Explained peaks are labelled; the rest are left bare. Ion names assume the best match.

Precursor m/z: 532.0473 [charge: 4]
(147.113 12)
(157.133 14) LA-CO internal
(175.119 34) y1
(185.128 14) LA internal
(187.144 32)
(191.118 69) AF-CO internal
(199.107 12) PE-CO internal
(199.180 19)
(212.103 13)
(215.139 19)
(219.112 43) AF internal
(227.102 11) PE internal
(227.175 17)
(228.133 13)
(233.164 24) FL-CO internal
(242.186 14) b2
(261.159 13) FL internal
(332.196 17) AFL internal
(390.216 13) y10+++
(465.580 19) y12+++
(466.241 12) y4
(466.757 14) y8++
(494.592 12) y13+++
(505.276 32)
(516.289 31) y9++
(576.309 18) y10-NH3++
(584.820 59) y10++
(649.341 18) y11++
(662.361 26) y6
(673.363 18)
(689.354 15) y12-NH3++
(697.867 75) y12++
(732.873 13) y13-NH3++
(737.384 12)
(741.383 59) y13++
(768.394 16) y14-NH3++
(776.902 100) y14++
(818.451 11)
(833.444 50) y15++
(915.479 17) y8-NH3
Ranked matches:
- LKAFLASPEHVNRPVFGSR, probability 99%
Modifications: none
Calculated monoisotopic mass: 2124.1592 Da
Stretches of unproven order: L1-K2, A3-F4, N12-R13, P14-V15, F16-S18

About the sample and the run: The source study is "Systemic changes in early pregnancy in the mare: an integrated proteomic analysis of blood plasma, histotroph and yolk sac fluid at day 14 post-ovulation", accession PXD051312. Sample source (organism): Equus caballus. Cleaved with trypsin. Fragmentation: HCD.